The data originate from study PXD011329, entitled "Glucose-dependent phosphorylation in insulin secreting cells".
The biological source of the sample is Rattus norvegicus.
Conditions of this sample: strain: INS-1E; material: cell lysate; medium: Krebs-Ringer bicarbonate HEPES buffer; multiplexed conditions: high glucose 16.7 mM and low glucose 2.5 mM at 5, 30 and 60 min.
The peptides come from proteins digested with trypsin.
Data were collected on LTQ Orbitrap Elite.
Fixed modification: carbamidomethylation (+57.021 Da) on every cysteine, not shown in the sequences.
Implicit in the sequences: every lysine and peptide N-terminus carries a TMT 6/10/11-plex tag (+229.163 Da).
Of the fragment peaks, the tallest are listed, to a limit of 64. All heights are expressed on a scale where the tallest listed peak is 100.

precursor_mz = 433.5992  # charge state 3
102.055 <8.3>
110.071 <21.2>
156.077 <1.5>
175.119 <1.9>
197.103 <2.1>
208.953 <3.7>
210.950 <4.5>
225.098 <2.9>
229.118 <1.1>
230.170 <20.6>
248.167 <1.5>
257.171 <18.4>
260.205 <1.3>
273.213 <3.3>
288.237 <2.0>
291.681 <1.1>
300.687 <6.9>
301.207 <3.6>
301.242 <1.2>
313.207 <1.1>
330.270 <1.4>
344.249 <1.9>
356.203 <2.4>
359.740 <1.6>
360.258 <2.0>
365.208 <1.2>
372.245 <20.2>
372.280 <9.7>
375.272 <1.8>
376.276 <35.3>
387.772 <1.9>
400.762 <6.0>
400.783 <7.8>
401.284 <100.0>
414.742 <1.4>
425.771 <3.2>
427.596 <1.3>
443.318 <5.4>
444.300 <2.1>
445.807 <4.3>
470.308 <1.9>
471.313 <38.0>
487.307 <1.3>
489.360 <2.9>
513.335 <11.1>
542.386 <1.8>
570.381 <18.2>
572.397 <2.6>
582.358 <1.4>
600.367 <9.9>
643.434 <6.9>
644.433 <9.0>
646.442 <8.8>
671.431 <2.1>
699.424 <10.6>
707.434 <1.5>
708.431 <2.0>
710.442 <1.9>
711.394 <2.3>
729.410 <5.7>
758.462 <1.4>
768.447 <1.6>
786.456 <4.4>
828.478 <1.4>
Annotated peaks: y(1) +K at 376.276, y(2) +H at 513.335, y(2) 2+ at 257.171, y(3) +S at 600.367, y(3) 2+ at 300.687, y(4) +E at 729.410, y(4) 2+ at 365.208, y(5) +V at 828.478, y(5) 2+ at 414.742, b(1) +A at 301.207, b(2) +A at 372.245, b(3) +V at 471.313, b(4) +V at 570.381, b(5) +E at 699.424, b(6) +S at 786.456, y(3)-H2O at 582.358, y(3)-H2O 2+ at 291.681, y(4)-H2O at 711.394, y(4)-H2O 2+ at 356.203, b(6)-H2O at 768.447, a(1) at 273.213, a(2) at 344.249, a(3) at 443.318, a(4) at 542.386, a(5) at 671.431, a(6) at 758.462, p-H2O 3+ at 427.596, int SH-CO at 197.103, int SH at 225.098, int VE at 229.118, immonium E at 102.055, immonium H at 110.071, whole tag at 230.170
Plausible peptides:
- AAVVESHK 0.99
PTMs: only the fixed ones
Matched intensity: 57%
Protein match: Glutathione reductase (Gsr, A0A8I6A0A3)
Residues: 70-77